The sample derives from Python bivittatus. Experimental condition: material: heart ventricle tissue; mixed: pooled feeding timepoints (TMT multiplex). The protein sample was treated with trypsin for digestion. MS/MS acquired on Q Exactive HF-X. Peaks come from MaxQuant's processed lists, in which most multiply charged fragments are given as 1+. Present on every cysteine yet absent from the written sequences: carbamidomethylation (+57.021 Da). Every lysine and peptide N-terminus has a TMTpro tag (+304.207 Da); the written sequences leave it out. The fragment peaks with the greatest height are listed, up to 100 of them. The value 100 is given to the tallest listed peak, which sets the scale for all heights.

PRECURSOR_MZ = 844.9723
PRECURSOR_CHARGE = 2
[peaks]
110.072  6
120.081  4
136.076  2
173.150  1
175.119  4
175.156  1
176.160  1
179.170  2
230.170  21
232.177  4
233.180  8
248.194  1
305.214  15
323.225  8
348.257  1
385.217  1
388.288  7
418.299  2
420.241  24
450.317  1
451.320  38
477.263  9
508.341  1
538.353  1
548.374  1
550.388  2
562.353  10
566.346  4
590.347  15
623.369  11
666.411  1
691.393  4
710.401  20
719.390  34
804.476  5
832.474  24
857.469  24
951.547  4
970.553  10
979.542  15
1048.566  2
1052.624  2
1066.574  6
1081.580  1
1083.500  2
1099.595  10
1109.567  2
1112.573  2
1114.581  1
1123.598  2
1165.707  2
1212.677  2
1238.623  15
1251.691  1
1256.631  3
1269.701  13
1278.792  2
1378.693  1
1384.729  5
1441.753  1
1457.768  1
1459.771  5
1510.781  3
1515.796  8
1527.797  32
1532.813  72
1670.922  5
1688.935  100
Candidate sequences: {"DGIEIFSGDK": "99%"}
Elemental formula: C63[13C]14H123N13[15N]4O24
Backbone bonds with an ion: 9 of 9
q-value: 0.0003
Protein: Titin (TTN, A0A9F5I8Y1)
Residues: 2189-2198
Precursor neutral mass: 1687.930 Da
Annotated peaks:
451.32	y1
566.35	y2
623.37	y3
710.40	y4
857.47	y5
970.55	y6
1099.60	y7
1212.68	y8
1269.70	y9
420.24	b1
477.26	b2
590.35	b3
719.39	b4
832.47	b5
979.54	b6
1066.57	b7
1123.60	b8
1238.62	b9
1081.58	y7-H2O
1251.69	y9-H2O
1048.57	b7-H2O
562.35	a3
691.39	a4
804.48	a5
951.55	a6
1688.94	prec
120.08	imm. F
305.21	intact tag